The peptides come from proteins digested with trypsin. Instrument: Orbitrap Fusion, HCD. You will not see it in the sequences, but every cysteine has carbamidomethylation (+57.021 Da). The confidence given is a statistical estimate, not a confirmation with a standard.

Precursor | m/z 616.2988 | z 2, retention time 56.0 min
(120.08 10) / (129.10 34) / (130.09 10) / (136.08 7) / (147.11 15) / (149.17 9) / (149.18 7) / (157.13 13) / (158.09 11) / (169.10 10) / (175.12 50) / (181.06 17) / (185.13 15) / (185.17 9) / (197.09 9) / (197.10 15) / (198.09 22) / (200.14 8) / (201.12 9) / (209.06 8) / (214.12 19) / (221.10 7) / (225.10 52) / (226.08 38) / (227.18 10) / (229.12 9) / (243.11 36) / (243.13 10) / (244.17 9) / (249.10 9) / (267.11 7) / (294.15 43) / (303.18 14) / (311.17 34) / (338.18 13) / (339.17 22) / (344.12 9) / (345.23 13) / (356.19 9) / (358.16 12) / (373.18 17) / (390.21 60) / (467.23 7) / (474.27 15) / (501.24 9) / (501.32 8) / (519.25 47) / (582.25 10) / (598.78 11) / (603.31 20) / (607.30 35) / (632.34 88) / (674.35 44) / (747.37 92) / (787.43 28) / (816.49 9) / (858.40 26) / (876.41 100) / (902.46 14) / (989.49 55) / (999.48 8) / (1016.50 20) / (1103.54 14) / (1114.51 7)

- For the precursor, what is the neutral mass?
  Take the m/z, subtract 1.00728, multiply what remains by 2, and you get 1230.583 Da.

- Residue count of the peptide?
  Number of residues: 11.

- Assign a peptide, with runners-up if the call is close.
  {"QNIEDLESGAR": "99%"}

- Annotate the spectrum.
  175.12 → y1
303.18 → y3
390.21 → y4
519.25 → y5
632.34 → y6
747.37 → y7
876.41 → y8
989.49 → y9
1103.54 → y10
243.11 → b2
356.19 → b3
158.09 → y1-NH3
373.18 → y4-NH3
501.24 → y5-H2O
858.40 → y8-H2O
225.10 → b2-H2O
226.08 → b2-NH3
338.18 → b3-H2O
339.17 → b3-NH3
467.23 → b4-H2O
582.25 → b5-H2O
607.30 → parent-H2O 2+
201.12 → int. DL-CO
229.12 → int. DL
243.13 → int. IE
358.16 → int. IED

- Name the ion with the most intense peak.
  What appears at m/z 876.41 is y8, namely the last 8 residues (EDLESGAR), charge 1+.

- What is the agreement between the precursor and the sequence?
  Theoretical m/z 616.2993; mass error -0.8 ppm.

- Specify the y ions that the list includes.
  y1, y3, y4, y5, y6, y7, y8, y9 and y10.